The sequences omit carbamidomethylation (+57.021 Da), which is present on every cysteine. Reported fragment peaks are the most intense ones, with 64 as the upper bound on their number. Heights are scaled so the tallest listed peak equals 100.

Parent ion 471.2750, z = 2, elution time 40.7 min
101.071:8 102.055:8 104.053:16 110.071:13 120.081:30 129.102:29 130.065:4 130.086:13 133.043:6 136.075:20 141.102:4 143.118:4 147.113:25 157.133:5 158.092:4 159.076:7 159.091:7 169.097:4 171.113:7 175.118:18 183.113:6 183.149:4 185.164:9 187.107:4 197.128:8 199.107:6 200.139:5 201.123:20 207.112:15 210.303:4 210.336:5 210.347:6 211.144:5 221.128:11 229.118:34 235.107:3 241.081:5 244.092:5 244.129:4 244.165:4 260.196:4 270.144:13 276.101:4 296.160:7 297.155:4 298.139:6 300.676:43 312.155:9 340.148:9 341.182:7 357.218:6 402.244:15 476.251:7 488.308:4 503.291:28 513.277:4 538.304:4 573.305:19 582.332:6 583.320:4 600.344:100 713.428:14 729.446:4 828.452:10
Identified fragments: 175.12 y1 +R, 402.24 y4 +GAV, 503.29 y5 +T, 600.34 y6 +P, 300.68 y6^2, 713.43 y7 +L, 357.22 y7^2, 828.45 y8 +D, 229.12 b2 +LD, 158.09 y1-NH3, 582.33 y6-H2O, 583.32 y6-NH3, 201.12 a2, 143.12 int(AV-CO), 159.08 int(TG), 171.11 int(AV), 183.15 int(LP-CO), 199.11 int(PT), 211.14 int(LP)
Best match: LDLPTGAVR
Assignment confidence: 99%
Formula: C41H72N12O13
Calculated mass: 940.5342 Da
Error: +1.3 ppm
Explained intensity: 47%
Bond coverage: 6 of 8
Observed mass: 940.535 Da

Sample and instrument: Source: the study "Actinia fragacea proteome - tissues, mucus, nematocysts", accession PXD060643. Species: Actinia fragacea. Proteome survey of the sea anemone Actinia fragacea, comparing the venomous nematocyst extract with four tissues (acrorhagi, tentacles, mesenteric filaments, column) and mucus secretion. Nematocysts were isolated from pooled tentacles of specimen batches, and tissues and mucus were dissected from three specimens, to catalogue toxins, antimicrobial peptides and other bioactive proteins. The sample: material: nematocysts; extract: SDT buffer protein extract, trypsin digest. The proteins were cleaved with trypsin. Analysis was carried out on Q Exactive HF.